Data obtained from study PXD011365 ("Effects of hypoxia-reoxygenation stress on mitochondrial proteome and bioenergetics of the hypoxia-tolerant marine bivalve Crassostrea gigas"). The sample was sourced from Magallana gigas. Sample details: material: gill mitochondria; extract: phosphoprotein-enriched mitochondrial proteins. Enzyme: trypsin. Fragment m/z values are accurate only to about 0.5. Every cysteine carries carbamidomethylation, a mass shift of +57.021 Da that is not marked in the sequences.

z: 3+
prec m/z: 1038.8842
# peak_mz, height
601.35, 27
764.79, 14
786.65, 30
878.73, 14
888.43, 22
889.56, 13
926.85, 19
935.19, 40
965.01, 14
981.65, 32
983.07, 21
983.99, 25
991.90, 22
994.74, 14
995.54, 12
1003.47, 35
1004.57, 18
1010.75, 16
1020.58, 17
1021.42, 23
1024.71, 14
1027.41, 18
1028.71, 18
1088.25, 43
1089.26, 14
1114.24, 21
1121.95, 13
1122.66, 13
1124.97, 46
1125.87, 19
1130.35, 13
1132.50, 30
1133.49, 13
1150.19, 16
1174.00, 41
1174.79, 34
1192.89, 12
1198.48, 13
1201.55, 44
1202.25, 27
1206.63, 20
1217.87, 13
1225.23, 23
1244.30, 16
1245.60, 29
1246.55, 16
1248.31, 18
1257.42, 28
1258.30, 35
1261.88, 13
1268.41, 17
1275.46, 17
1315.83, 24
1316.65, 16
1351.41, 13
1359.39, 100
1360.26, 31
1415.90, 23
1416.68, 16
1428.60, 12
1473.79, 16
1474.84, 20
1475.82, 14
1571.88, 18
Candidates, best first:
* IGLLSDINLANHPGLINLLEDGETPEDLK selected as M+1 | 90%
Mods: none
Molecular formula: C137H225N35O47
Monoisotopic mass: 3112.6292 Da
Explained intensity: 44%
Stretches of unproven order: I1-L4, N8-L9, N11-L18, G22-E23, P25-K29
Interpreted peaks:
y(25)^2+: 1359.39
y(22)^2+: 1201.55
y(20)^2+: 1088.25
b(18)^2+: 935.19
y(23)^2+: 1258.30
y(9): 1003.47
y(10): 1132.50
y(11): 1245.60
b(24)^2+: 1257.42
y(5): 601.35
y(24)^2+: 1315.83
y(26)^2+ or b(14): 1415.90
b(19)^2+: 991.90
y(8): 888.43
b(23)^2+: 1206.63
y(9) iso1: 1004.57
b(24)-H2O^2+: 1248.31
b(10): 1010.75
y(11) iso1: 1246.55
b(17)^2+ or y(16)^2+: 878.73
y(8) iso1: 889.56
y(10) iso1: 1133.49